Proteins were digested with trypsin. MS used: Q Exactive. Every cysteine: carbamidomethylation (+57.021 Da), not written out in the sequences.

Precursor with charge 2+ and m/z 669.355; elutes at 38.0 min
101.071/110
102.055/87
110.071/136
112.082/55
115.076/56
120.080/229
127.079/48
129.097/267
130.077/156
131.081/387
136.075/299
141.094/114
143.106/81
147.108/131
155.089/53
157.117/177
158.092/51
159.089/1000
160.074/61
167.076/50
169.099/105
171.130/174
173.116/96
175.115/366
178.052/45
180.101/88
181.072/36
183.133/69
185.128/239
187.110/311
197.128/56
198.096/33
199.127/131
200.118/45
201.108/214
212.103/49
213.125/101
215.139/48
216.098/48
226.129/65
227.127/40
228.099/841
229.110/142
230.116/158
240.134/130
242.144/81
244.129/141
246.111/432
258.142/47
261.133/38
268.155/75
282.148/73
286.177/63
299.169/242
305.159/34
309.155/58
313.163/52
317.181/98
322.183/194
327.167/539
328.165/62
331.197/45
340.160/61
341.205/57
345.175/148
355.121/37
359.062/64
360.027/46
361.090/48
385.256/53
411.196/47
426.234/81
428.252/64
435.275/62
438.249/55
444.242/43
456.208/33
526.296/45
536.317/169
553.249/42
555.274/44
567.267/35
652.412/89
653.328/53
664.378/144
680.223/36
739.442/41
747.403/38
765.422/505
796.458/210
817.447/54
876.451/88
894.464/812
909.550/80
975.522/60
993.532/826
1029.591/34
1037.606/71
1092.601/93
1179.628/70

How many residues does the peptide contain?
12 residues in total.

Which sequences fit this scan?
SASVVETQTLFR, 0.99

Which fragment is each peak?
101.071 -> imm Q, 102.055 -> imm E, 120.080 -> imm F, 131.081 -> a2, 158.092 -> y1-17, 197.128 -> internal-TL-18, 215.139 -> internal-TL, 228.099 -> b3-18, 240.134 -> internal-ASV-18, 246.111 -> b3, 258.142 -> internal-ASV, 286.177 -> internal-SVV, 305.159 -> y2-17, 317.181 -> a4, 322.183 -> y2, 327.167 -> b4-18, 345.175 -> b4, 426.234 -> b5-18, 435.275 -> y3, 444.242 -> b5, 536.317 -> y4, 555.274 -> b6-18, 664.378 -> y5, 747.403 -> y6-18, 765.422 -> y6, 876.451 -> y7-18, 894.464 -> y7, 975.522 -> y8-18, 993.532 -> y8, 1092.601 -> y9, 1179.628 -> y10

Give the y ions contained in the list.
y2, y3, y4, y5, y6, y7, y8, y9 and y10.